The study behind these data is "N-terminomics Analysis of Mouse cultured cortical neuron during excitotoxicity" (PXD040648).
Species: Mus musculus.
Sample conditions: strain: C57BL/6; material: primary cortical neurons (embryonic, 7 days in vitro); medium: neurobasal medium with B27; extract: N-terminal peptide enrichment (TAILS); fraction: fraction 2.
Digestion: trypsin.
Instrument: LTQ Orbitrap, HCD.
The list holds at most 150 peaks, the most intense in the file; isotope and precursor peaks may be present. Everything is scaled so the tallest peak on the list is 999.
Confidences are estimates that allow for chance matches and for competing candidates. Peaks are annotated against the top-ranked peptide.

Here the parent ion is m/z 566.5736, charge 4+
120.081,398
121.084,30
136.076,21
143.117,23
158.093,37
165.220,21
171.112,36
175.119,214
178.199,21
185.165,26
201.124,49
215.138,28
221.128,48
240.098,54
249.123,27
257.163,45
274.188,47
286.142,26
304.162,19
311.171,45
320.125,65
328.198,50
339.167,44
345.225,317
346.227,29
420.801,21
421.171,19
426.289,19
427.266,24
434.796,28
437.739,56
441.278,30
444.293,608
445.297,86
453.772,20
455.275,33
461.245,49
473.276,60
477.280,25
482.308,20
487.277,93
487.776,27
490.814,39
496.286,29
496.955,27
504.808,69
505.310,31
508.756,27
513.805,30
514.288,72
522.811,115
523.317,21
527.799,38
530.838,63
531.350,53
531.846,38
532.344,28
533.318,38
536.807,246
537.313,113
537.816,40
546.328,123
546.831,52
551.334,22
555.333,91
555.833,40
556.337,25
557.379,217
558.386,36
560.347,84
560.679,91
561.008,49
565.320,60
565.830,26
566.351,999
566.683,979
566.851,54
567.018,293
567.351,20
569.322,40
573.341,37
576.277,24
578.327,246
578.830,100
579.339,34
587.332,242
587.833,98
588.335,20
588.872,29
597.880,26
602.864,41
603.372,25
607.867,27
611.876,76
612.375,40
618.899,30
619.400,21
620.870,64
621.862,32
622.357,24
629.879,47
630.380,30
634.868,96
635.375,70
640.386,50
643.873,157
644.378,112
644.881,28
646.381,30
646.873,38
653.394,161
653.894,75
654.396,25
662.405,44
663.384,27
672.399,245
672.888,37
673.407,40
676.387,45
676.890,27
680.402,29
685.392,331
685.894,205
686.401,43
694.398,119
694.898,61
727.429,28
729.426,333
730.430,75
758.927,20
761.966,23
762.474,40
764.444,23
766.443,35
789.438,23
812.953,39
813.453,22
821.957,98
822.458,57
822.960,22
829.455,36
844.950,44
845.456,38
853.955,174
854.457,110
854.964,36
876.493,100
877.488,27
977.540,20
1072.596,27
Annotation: 444.293 [y4], 120.081 [Imm-F], 729.426 [y7], 685.392 [b12-18^2], 345.225 [y3], 536.807 [b9^2], 578.327 [b10-18^2], 672.399 [y6], 587.332 [b10^2], 557.379 [y5], 175.119 [y1], 685.894 [b12-18^2 13C], 853.955 [b15^2], 643.873 [b11^2], 694.398 [b12^2], 537.313 [b9^2 13C], 644.378 [b11^2 13C], 854.457 [b15^2 13C], 578.830 [b10-18^2 13C], 876.493 [y8], 587.833 [b10^2 13C], 634.868 [b11-18^2], 487.277 [b8^2], 445.297 [y4 13C], 730.430 [y7 13C], 514.288 [b4], 635.375 [b11-18^2 13C], 320.125 [internal FGD], 694.898 [b12^2 13C], 437.739 [b7^2], 328.198 [y3-17], 201.124 [internal VT], 221.128 [internal TF-28], 274.188 [y2], 257.163 [y2-17], 844.950 [b15-18^2], 686.401 [b12-18^2 13C2], 537.816 [b9^2 13C2], 673.407 [y6 13C], 845.456 [b15-18^2 13C], 527.799 [b9-18^2], 158.093 [y1-17], 171.112 [internal VA], 854.964 [b15^2 13C2], 558.386 [y5 13C], 121.084 [Imm-F 13C], 346.227 [y3 13C], 644.881 [b11^2 13C2], 727.429 [b6], 215.138 [a2], 249.123 [internal TF], 487.776 [b8^2 13C], 286.142 [internal GDI], 427.266 [y4-17], 143.117 [internal VA-28], 588.335 [b10^2 13C2], 977.540 [y9], 758.927 [b13-18^2], 421.171 [internal TFGD]
Best match: EIK[Dimethyl]DGK[Dimethyl]M[Oxidation]VVTLTFGDIVAVR
Chance of being right: 85%
Could also be: another sequence or form (prob. 15%)
Modified residues: dimethylation on K3, dimethylation on K6 and oxidation on M7
Molecular formula: C102H175N25O30S
Calculated mass: 2262.2657 Da
Error: -0.2 ppm
Matched intensity: 52%
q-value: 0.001
Species: Mus musculus
Precursor neutral mass: 2262.265 Da
Residues whose order the peaks leave open: E1-D4, G5-K6